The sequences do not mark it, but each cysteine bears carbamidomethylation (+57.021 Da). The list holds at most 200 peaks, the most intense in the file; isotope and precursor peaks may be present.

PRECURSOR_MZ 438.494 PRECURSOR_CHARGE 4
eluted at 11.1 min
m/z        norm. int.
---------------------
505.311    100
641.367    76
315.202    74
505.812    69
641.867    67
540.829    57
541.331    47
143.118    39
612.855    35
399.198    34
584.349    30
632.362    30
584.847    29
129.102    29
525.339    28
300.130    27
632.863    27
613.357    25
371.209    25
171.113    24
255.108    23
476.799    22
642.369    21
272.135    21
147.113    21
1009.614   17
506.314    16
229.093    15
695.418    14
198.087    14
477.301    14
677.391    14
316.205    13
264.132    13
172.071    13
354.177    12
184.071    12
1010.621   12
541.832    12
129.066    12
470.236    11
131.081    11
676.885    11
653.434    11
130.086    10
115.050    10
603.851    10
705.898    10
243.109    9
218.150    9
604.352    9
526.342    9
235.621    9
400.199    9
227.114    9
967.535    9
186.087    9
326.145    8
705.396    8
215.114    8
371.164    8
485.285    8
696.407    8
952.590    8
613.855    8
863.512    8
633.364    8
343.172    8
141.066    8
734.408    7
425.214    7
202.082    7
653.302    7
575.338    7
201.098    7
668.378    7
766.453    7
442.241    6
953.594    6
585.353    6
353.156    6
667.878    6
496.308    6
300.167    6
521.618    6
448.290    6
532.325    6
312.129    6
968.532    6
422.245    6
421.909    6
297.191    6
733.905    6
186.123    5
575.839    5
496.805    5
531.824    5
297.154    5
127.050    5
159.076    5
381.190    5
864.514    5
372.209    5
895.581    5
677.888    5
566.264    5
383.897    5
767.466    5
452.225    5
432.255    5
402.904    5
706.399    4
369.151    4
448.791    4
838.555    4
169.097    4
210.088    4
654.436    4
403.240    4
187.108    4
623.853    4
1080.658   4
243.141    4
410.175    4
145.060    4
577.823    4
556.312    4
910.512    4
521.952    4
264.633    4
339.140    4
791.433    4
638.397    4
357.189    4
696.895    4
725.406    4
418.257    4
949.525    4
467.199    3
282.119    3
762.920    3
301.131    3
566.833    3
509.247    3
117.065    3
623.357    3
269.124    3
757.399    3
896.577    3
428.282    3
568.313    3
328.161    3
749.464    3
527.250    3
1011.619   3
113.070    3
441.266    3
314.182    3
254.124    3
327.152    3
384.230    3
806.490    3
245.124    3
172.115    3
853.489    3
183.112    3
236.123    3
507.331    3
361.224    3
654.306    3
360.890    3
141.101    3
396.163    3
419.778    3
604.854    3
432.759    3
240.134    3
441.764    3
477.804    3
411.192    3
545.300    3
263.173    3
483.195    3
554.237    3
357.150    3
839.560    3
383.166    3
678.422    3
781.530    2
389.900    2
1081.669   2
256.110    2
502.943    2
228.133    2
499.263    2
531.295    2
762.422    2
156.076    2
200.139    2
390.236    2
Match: VAGGGGAGGSAGGGGKKPLPAK, probability 99%
Formula: C74H127N25O24
Matched intensity: 72%
Precursor neutral mass: 1749.947 Da
Order not shown by the fragments: V1-A2
Peaks accounted for: 147.113 (y1), 218.150 (y2), 315.202 (y3), 428.282 (y4), 525.339 (y5), 263.173 (y5^2+), 653.434 (y6), 781.530 (y7), 838.555 (y8), 419.778 (y8^2+), 448.290 (y9^2+), 952.590 (y10), 476.799 (y10^2+), 1009.614 (y11), 505.311 (y11^2+), 1080.658 (y12), 540.829 (y12^2+), 360.890 (y12^3+), 584.349 (y13^2+), 389.900 (y13^3+), 612.855 (y14^2+), 641.367 (y15^2+), 676.885 (y16^2+), 705.396 (y17^2+), 733.905 (y18^2+), 762.422 (y19^2+), 171.113 (b2), 228.133 (b3), 399.198 (b6), 470.236 (b7), 129.102 (y1-H2O), 130.086 (y1-NH3), 297.191 (y3-H2O), 575.338 (y13-H2O^2+), 603.851 (y14-H2O^2+), 632.362 (y15-H2O^2+), 667.878 (y16-H2O^2+), 668.378 (y16-NH3^2+), 381.190 (b6-H2O), 452.225 (b7-H2O), 509.247 (b8-H2O), 566.264 (b9-H2O), 653.302 (b10-H2O), 143.118 (a2), 200.139 (a3), 442.241 (a7), 115.050 (int. GG), 117.065 (int. GS-CO), 127.050 (int. GS-H2O), 129.066 (int. AG), 131.081 (int. SA-CO), 141.066 (int. SA-H2O), 141.101 (int. PA-CO), 145.060 (int. GS), 159.076 (int. SA), 169.097 (int. PA), 172.071 (int. GGG), 184.071 (int. GGS-H2O), 186.087 (int. AGG), 186.123 (int. GK), 202.082 (int. GGS), 229.093 (int. GGGG), 243.109 (int. AGGG), 300.167 (int. GGGK), 172.115 (b2 M+1), 316.205 (y3 M+1), 361.224 (y12^3+ M+1), 390.236 (y13^3+ M+1), 400.199 (b6 M+1), 448.791 (y9^2+ M+1), 477.301 (y10^2+ M+1), 477.804 (y10^2+ M+2), 505.812 (y11^2+ M+1), 506.314 (y11^2+ M+2), 526.342 (y5 M+1), 541.331 (y12^2+ M+1), 541.832 (y12^2+ M+2), 575.839 (y13-H2O^2+ M+1), 584.847 (y13^2+ M+1), 585.353 (y13^2+ M+2), 604.352 (y14-H2O^2+ M+1), 604.854 (y14-H2O^2+ M+2), 613.357 (y14^2+ M+1), 613.855 (y14^2+ M+2), 632.863 (y15-H2O^2+ M+1), 633.364 (y15-H2O^2+ M+2), 641.867 (y15^2+ M+1), 642.369 (y15^2+ M+2), 654.306 (b10-H2O M+1), 654.436 (y6 M+1), 677.391 (y16^2+ M+1), 677.888 (y16^2+ M+2), 705.898 (y17^2+ M+1), 706.399 (y17^2+ M+2), 734.408 (y18^2+ M+1), 762.920 (y19^2+ M+1), 839.560 (y8 M+1), 953.594 (y10 M+1), 1010.621 (y11 M+1), 1011.619 (y11 M+2), 1081.669 (y12 M+1)

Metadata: Recorded for this sample: run type: standard. Precursor fragmentation: HCD. These are synthetic peptides, not a digest.